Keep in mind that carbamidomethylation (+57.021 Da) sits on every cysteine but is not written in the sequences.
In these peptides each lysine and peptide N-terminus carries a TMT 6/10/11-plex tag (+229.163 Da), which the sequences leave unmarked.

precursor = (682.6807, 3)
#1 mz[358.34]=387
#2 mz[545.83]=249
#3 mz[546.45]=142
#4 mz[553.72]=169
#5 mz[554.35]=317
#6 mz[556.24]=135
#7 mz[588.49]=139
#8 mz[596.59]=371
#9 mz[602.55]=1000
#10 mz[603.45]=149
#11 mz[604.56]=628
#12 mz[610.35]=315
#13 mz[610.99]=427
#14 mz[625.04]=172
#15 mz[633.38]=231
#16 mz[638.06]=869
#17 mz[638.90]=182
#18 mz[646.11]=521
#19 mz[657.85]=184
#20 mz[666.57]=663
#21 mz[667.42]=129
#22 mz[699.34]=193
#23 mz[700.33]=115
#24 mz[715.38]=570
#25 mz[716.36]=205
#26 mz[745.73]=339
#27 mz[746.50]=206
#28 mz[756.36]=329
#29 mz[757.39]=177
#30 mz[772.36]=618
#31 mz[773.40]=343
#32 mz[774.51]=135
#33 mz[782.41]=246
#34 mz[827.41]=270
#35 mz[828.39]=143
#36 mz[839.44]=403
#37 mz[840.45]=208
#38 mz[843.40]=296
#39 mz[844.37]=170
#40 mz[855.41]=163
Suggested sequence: GPP(+15.99)GPMGPPGLAGPP(+15.99)GESGR
Posterior probability: 0.30
Ion assignments:
#1 mz[358.34]=387 y7++
#2 mz[545.83]=249 b10++
#3 mz[546.45]=142 n/a
#4 mz[553.72]=169 n/a
#5 mz[554.35]=317 b4
#6 mz[556.24]=135 y12++
#7 mz[588.49]=139 n/a
#8 mz[596.59]=371 n/a
#9 mz[602.55]=1000 b11++
#10 mz[603.45]=149 n/a
#11 mz[604.56]=628 y13++
#12 mz[610.35]=315 n/a
#13 mz[610.99]=427 n/a
#14 mz[625.04]=172 n/a
#15 mz[633.38]=231 n/a
#16 mz[638.06]=869 b12++
#17 mz[638.90]=182 n/a
#18 mz[646.11]=521 n/a
#19 mz[657.85]=184 n/a
#20 mz[666.57]=663 b13++
#21 mz[667.42]=129 n/a
#22 mz[699.34]=193 n/a
#23 mz[700.33]=115 n/a
#24 mz[715.38]=570 y7
#25 mz[716.36]=205 y7 isotope
#26 mz[745.73]=339 n/a
#27 mz[746.50]=206 n/a
#28 mz[756.36]=329 n/a
#29 mz[757.39]=177 n/a
#30 mz[772.36]=618 y8
#31 mz[773.40]=343 y8 isotope
#32 mz[774.51]=135 n/a
#33 mz[782.41]=246 b6
#34 mz[827.41]=270 n/a
#35 mz[828.39]=143 n/a
#36 mz[839.44]=403 b7
#37 mz[840.45]=208 b7 isotope
#38 mz[843.40]=296 y9
#39 mz[844.37]=170 y9 isotope
#40 mz[855.41]=163 b17-H2O++

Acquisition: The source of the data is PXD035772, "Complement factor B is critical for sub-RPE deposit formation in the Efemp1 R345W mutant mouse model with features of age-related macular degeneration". Species sampled: Mus musculus. Enzyme: trypsin. Fragmentation was carried out by CID, with Orbitrap Fusion Lumos as the instrument. MS2 resolution: low (0.5 m/z tolerance).